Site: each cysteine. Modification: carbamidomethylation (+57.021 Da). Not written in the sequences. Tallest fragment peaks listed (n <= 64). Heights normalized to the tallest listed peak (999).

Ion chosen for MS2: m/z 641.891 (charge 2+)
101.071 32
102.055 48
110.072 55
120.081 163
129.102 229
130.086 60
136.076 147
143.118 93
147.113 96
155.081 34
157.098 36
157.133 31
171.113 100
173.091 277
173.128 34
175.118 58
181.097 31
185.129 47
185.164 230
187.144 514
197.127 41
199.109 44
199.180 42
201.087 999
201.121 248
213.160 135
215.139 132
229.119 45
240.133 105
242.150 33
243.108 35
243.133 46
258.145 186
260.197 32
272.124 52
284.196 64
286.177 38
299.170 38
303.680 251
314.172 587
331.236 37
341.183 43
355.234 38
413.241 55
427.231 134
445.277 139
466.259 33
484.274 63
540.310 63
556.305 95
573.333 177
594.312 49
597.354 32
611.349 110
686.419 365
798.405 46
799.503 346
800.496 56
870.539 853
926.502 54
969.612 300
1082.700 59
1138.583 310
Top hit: AELVALIQNAIK (0.99)
Modifications: none
Share of listed intensity explained: 68%
Bond coverage: 10 of 11
Source protein: Nitroreductase family protein (IGS65_006525, A0AAX1K0X5)
Order not shown by the fragments: A1-E2
Fragment annotation: 147.113 y1, 260.197 y2, 331.236 y3, 445.277 y4, 573.333 y5, 686.419 y6, 799.503 y7, 870.539 y8, 969.612 y9, 1082.700 y10, 201.087 b2, 314.172 b3, 413.241 b4, 484.274 b5, 597.354 b6, 129.102 y1-H2O, 130.086 y1-NH3, 556.305 y5-NH3, 466.259 b5-H2O, 173.091 a2, 286.177 a3, 143.118 int VA-CO, 157.133 int AL-CO, 171.113 int VA, 185.129 int AL, 185.164 int LV-CO, 213.160 int LV, 215.139 int EL-CO, 242.150 int IQ, 243.108 int QN, 243.133 int EL, 284.196 int LVA, 299.170 int NAI, 355.234 int LIQ, 427.231 int IQNA, 101.071 immonium Q, 102.055 immonium E

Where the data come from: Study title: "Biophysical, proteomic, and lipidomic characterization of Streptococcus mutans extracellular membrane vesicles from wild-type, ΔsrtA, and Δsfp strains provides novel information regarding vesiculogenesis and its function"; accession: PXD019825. Sample origin: Streptococcus mutans serotype C. Recorded for this sample: material: cytoplasmic membrane; medium: Terleckyj defined medium; genotype: wild type. Digestion protease: trypsin. Tandem mass spectra were obtained on Q Exactive HF.